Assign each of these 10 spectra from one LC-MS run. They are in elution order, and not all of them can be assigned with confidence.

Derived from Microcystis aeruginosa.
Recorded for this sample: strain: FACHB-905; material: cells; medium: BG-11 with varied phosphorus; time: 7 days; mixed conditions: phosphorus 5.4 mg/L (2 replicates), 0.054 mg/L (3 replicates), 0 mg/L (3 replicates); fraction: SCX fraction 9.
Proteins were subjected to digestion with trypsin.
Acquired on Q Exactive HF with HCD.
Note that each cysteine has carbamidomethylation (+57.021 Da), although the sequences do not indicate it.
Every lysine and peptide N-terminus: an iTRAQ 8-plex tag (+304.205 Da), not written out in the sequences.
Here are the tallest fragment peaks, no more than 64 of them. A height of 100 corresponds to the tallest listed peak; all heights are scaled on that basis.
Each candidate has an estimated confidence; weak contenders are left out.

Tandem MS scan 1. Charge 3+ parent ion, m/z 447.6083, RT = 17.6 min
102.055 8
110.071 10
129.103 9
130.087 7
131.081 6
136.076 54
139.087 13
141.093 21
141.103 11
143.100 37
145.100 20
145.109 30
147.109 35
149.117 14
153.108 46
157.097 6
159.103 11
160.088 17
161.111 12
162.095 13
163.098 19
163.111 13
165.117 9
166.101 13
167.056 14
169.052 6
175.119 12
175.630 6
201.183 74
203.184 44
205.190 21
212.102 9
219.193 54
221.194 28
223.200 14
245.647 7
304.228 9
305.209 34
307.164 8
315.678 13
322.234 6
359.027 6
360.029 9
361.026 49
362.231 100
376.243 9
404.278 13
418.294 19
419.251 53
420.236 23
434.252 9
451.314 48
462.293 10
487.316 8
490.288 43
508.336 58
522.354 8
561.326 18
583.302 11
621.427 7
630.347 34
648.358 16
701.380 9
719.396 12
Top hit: NAASALGK isolated at M+1 (very strong, 99%)
Mods: only the fixed ones
Bonds covered: 7 of 7
Organism: Microcystis aeruginosa
Measured neutral mass: 1339.803 Da (M+1 peak)
Ion assignments:
305.209  cleaved tag
419.251  b(1)
451.314  y(1)
462.293  a(2)
490.288  b(2)
508.336  y(2)
561.326  b(3)
621.427  y(3)
630.347  b(4)-H2O
648.358  b(4)
701.380  b(5)-H2O
719.396  b(5)

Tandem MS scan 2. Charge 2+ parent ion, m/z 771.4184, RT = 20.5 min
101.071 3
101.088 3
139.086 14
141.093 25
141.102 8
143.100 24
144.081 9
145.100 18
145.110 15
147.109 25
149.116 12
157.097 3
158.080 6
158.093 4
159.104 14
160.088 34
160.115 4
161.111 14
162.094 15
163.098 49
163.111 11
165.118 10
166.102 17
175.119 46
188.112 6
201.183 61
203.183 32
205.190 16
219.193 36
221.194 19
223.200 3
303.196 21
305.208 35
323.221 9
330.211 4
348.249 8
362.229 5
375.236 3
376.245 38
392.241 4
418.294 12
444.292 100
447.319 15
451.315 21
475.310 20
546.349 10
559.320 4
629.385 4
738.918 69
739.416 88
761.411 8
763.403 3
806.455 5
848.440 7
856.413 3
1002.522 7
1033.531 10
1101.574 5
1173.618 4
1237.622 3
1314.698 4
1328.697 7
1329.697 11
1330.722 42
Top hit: AVAM[Oxidation]STTDGLVR isolated at M+1 (very strong, 99%)
Mods: oxidation on M4
Bonds covered: 8 of 11
Organism: Microcystis aeruginosa
Measured neutral mass: 1540.822 Da (M+1 peak)
Ion assignments:
158.093  y(1)-NH3
175.119  y(1)
348.249  a(1)
376.245  b(1)
444.292  y(4)
447.319  a(2)
475.310  b(2)
546.349  b(3)
559.320  y(5)
629.385  b(4)-CH4SO
738.918  precursor-CH4SO 2+
739.416  precursor-CH4SO 2+ iso1
761.411  y(7)
848.440  y(8)
1101.574  y(11)-CH4SO

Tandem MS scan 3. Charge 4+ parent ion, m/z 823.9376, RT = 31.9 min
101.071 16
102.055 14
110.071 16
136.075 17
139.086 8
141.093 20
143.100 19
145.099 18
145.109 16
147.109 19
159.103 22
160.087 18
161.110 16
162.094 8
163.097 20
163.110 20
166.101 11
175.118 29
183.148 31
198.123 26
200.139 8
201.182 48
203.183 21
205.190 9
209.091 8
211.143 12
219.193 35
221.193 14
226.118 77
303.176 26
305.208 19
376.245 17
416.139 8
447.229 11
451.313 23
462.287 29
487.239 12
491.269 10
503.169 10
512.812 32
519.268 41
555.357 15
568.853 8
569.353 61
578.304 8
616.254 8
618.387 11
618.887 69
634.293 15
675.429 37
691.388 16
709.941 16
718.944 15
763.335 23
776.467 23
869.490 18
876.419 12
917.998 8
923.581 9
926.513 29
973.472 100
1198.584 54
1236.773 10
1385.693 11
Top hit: AKDTIVLSN[Deamidated]GENIEPQPIEDACLR isolated at M+1 (strong, 90%)
Mods: deamidation on N9
Bonds covered: 17 of 23
Organism: Microcystis aeruginosa
Measured neutral mass: 3291.721 Da (M+1 peak)
Ion assignments:
101.071  immonium Q
102.055  immonium E
175.118  y(1)
183.148  int PI-CO
198.123  int PQ-CO
211.143  int PI
226.118  int PQ
305.208  cleaved tag
376.245  b(1)
416.139  int N[Deamidated]GEN
462.287  b(3) 2+
487.239  y(8) 2+
512.812  b(4) 2+
519.268  y(4)
569.353  b(5) 2+
618.887  b(6) 2+
634.293  y(5)
675.429  b(7) 2+
709.941  b(8)-H2O 2+
718.944  b(8) 2+
763.335  y(6)
776.467  b(9) 2+
869.490  b(11) 2+
876.419  y(7)
917.998  b(12)-NH3 2+
923.581  b(3)
926.513  b(12) 2+
973.472  y(8)
1198.584  y(10)
1236.773  b(6)

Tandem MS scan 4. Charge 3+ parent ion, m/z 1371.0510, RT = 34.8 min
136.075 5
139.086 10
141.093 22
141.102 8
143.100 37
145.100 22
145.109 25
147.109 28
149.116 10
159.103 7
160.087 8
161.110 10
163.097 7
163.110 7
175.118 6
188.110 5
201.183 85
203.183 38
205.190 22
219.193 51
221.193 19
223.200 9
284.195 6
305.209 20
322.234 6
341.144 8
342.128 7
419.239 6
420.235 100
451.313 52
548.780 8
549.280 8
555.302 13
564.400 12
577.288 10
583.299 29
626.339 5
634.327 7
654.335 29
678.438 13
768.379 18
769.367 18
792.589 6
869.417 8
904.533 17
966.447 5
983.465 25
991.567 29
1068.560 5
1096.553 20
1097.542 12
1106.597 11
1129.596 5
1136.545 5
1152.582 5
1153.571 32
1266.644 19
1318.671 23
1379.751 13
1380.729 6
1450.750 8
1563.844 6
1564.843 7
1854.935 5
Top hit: DYANTNLGILAISSNDVEKYPDDSPENLK isolated at M+3 (moderate, 65%); or DYANTNLGILAISSN[Deamidated]DVEKYPDDSPENLK isolated at M+2 (very weak, 35%)
Organism: Microcystis aeruginosa
Measured neutral mass: 4110.131 Da (M+3 peak)
Ion assignments (best match):
136.075  immonium Y
284.195  int LGI
305.209  cleaved tag
341.144  int PEN
420.235  b(1)
451.313  y(1)
555.302  a(2)
564.400  y(2)
583.299  b(2)
626.339  a(3)
654.335  b(3)
678.438  y(3)
768.379  b(4)
869.417  b(5)
904.533  y(5)
966.447  b(6)-NH3
983.465  b(6)
991.567  y(6)
1068.560  a(7)
1096.553  b(7)
1106.597  y(7)
1136.545  b(8)-NH3
1153.571  b(8)
1266.644  b(9)
1318.671  y(9)
1379.751  b(10)
1450.750  b(11)
1563.844  b(12)
1564.843  b(12) iso1

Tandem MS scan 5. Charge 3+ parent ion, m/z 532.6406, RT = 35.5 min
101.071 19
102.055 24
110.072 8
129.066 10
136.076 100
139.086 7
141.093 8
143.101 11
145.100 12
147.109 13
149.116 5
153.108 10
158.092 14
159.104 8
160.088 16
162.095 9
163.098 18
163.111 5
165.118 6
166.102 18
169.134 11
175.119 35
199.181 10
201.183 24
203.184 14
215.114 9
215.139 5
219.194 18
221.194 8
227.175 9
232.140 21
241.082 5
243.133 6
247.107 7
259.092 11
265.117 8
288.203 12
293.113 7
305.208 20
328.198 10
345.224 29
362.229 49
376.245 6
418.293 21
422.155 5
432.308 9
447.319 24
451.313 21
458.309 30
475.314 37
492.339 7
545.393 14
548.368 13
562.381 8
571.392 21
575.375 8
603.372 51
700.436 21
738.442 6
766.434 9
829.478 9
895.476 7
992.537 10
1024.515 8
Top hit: GLQYEEIILGR isolated at M+1 (very strong, 99%)
Mods: only the fixed ones
Bonds covered: 10 of 10
Organism: Microcystis aeruginosa
Measured neutral mass: 1594.900 Da (M+1 peak)
Ion assignments:
101.071  immonium Q
102.055  immonium E
136.076  immonium Y
158.092  y(1)-NH3
175.119  y(1)
199.181  int II-CO
215.114  y(2)-NH3
215.139  int EI-CO
227.175  int II
232.140  y(2)
241.082  int EE-H2O
243.133  int EI
259.092  int EE
265.117  int YE-CO
293.113  int YE
328.198  y(3)-NH3
345.224  y(3)
362.229  b(1)
422.155  int YEE
447.319  a(2)
458.309  y(4)
475.314  b(2)
571.392  y(5)
575.375  a(3)
603.372  b(3)
700.436  y(6)
738.442  a(4)
766.434  b(4)
829.478  y(7)
895.476  b(5)
992.537  y(8)
1024.515  b(6)

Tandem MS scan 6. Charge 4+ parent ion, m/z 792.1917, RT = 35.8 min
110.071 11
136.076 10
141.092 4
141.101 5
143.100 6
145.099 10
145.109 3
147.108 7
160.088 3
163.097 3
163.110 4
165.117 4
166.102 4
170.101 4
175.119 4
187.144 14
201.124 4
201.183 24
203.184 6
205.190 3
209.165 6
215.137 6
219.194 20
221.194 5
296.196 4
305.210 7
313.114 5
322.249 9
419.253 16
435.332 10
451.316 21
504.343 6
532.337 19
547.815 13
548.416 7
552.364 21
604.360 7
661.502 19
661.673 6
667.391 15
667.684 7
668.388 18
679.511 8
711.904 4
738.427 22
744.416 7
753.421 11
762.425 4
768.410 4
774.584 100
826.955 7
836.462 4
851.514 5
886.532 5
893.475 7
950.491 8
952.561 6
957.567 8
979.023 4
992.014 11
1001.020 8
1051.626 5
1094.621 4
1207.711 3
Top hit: NIPTGVAHIQSTFN[Deamidated]NTIVTIADTK isolated at M+1 (moderate, 75%); or NIPTGVAHIQSTFNN[Deamidated]TIVTIADTK isolated at M+1 (very weak, 10%)
Organism: Microcystis aeruginosa
Measured neutral mass: 3164.738 Da (M+1 peak)
Ion assignments (best match):
110.071  immonium H
187.144  int TI-CO
201.124  int VT
215.137  int TI
305.210  cleaved tag
419.253  b(1)
451.316  y(1)
504.343  a(2)
532.337  b(2)
547.815  b(8) 2+
552.364  y(2)
604.360  b(9) 2+
667.391  y(3)
668.388  b(10) 2+
711.904  b(11) 2+
738.427  y(4)
753.421  b(12)-H2O 2+
762.425  b(12) 2+
826.955  b(13)-H2O 2+
851.514  y(5)
886.532  b(6)
893.475  b(14) 2+
950.491  b(15) 2+
952.561  y(6)
957.567  b(7)
992.014  b(16)-H2O 2+
1001.020  b(16) 2+
1051.626  y(7)
1094.621  b(8)
1207.711  b(9)

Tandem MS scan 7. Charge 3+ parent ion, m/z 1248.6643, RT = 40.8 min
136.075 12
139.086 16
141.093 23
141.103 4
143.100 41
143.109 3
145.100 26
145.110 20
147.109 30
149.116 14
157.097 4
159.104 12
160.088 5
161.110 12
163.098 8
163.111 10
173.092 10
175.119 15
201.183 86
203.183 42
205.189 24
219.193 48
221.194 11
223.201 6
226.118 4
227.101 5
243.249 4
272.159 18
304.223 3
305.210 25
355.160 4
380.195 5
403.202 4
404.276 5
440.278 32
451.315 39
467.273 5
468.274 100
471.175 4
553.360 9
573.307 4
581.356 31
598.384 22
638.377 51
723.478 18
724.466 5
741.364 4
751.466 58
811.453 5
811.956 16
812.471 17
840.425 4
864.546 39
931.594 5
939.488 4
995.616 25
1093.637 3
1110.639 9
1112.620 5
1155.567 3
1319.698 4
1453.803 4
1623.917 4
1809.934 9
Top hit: YIGILPEEDYEQGKDCIN[Deamidated]GINIFK isolated at M+2 (strong, 90%)
Mods: deamidation on N18
Bonds covered: 9 of 23
Organism: Microcystis aeruginosa
Measured neutral mass: 3742.971 Da (M+2 peak)
Ion assignments:
136.075  immonium Y
305.210  cleaved tag
440.278  a(1)
451.315  y(1)
468.274  b(1)
553.360  a(2)
581.356  b(2)
598.384  y(2)
638.377  b(3)
751.466  b(4)
864.546  b(5)
995.616  y(6)
1110.639  y(7)

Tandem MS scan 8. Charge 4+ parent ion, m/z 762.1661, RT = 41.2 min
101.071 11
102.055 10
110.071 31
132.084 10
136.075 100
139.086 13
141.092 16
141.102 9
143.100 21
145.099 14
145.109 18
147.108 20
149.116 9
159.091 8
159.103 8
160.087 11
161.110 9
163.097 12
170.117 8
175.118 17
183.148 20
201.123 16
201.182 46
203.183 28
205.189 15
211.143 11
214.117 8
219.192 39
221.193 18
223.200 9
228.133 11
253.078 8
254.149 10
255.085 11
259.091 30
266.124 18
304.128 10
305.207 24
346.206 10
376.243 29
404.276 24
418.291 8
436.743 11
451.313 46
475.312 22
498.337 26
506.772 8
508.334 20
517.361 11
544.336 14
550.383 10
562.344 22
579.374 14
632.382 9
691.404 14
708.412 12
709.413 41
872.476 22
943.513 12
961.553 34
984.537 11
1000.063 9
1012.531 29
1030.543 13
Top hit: AVSFYASLVNINAYHQPGVEAGK isolated at M+2 (moderate, 70%); or AVSFYASLVN[Deamidated]INAYHQPGVEAGK isolated at M+1 (very weak, 15%); or AVSFYASLVNIN[Deamidated]AYHQPGVEAGK isolated at M+1 (very weak, 10%)
Organism: Microcystis aeruginosa
Measured neutral mass: 3044.635 Da (M+2 peak)
Ion assignments (best match):
101.071  immonium Q
102.055  immonium E
110.071  immonium H
136.075  immonium Y
201.123  int SL
214.117  int VN
228.133  int NI
254.149  int PGV
266.124  int HQ
305.207  cleaved tag
376.243  b(1)
451.313  y(1)
475.312  b(2)
508.334  y(2)
544.336  b(3)-H2O
562.344  b(3)
579.374  y(3)
691.404  b(4)-H2O
708.412  y(4)
709.413  b(4)
872.476  b(5)
943.513  b(6)
961.553  y(7)
1012.531  b(7)-H2O
1030.543  b(7)

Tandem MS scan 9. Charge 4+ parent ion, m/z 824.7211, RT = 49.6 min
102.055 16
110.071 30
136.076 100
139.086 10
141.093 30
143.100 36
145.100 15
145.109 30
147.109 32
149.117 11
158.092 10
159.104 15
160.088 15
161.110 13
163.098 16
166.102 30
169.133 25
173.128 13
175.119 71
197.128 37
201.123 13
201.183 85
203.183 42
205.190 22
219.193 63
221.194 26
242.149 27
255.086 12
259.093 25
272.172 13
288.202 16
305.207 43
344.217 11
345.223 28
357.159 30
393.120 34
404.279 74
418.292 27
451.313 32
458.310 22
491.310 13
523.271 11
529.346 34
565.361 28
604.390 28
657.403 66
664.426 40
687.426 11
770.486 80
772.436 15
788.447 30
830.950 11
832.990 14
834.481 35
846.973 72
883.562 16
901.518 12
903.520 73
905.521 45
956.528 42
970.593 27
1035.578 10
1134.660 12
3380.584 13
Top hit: VSLTEAPEKEIPVCYSILQALGLR isolated at M+1 (very strong, 99%)
Mods: only the fixed ones
Bonds covered: 16 of 23
Organism: Microcystis aeruginosa
Measured neutral mass: 3294.855 Da (M+1 peak)
Ion assignments:
102.055  immonium E
136.076  immonium Y
158.092  y(1)-NH3
169.133  int PV-CO
173.128  int SL-CO
175.119  y(1)
197.128  int PV
201.123  int SL
242.149  int LQ
288.202  y(2)
345.223  y(3)
357.159  int PVC
404.279  b(1)
458.310  y(4)
491.310  b(2)
529.346  y(5)
604.390  b(3)
657.403  y(6)
687.426  b(4)-H2O
770.486  y(7)
788.447  int PEKE
834.481  b(5)
846.973  b(10) 2+
883.562  y(8)
903.520  b(11) 2+
905.521  b(6)
970.593  y(9)

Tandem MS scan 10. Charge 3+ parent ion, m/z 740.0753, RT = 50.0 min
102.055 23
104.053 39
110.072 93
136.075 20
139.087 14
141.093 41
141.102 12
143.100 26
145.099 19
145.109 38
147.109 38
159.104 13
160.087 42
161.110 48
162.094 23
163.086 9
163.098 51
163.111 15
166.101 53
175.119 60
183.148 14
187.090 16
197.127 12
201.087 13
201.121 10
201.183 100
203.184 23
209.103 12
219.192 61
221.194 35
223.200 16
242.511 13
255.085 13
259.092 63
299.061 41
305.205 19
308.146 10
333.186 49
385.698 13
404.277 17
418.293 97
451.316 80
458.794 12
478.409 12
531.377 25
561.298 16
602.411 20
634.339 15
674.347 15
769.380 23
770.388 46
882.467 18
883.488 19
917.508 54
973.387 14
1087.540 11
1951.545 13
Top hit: LIAEADIMTAIHALDTGR isolated at M+3 (very strong, 99%)
Mods: only the fixed ones
Bonds covered: 9 of 17
Organism: Microcystis aeruginosa
Measured neutral mass: 2217.204 Da (M+3 peak)
Ion assignments:
102.055  immonium E
104.053  immonium M
110.072  immonium H
175.119  y(1)
333.186  y(3)
418.293  b(1)
531.377  b(2)
561.298  y(5)
602.411  b(3)
769.380  y(7)
770.388  y(7) iso1
882.467  y(8)
917.508  b(6)